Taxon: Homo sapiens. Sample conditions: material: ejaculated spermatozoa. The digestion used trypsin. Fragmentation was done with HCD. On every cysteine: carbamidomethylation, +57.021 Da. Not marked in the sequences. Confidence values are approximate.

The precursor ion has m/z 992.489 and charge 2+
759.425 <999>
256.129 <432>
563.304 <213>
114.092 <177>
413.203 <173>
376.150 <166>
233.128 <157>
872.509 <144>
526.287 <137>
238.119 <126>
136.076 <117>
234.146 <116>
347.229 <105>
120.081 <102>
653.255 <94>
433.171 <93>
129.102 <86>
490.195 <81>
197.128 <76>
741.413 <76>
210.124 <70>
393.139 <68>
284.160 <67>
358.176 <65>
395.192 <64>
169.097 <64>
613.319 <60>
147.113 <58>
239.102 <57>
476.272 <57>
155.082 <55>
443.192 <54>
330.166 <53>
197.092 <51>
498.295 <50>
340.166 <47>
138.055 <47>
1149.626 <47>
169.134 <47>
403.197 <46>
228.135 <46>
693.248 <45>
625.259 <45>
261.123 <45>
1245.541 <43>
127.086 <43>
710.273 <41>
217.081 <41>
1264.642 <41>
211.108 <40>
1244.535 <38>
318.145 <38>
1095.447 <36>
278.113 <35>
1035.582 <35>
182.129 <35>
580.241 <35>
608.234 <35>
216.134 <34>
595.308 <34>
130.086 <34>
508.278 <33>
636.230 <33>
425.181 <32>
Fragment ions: 114.092 = a1 | 120.081 = imm(F) | 127.086 = int GP-CO | 129.102 = y1-H2O | 130.086 = y1-NH3 | 136.076 = imm(Y) | 147.113 = y1 | 155.082 = int GP | 169.134 = int PV-CO | 197.128 = int PV | 216.134 = y2-H2O | 217.081 = int SE | 228.135 = a2 | 233.128 = int PY-CO | 234.146 = y2 | 238.119 = b2-H2O | 239.102 = b2-NH3 | 256.129 = b2 | 261.123 = int PY | 278.113 = int NY | 284.160 = int PVS | 318.145 = int GPY | 330.166 = int SEL | 347.229 = y3 | 376.150 = int PYD | 393.139 = int YDN | 403.197 = b3 | 413.203 = int PVSE | 433.171 = int GPYD | 443.192 = b4-NH3 | 476.272 = y4 | 490.195 = int PYDN | 526.287 = int PVSEL | 563.304 = y5 | 613.319 = int PVSELS | 653.255 = int PYDNY | 741.413 = y7-H2O | 759.425 = y7 | 872.509 = y8 | 1035.582 = y9 | 1095.447 = b9-NH3 | 1149.626 = y10 | 1264.642 = y11
Leading candidate: (+42.01)-VNFGPYDNYIPVSELSK
Confidence in the match: confident
Modifications: acetylation on the N-terminus
Calculated monoisotopic mass: 1982.9626 Da
Intensity explained: 83%
Backbone bonds with an ion: 12 of 16
Protein's organism: Homo sapiens
Observed mass: 1982.963 Da
Stretches of unproven order: V1-N2, G4-Y6, P11-V12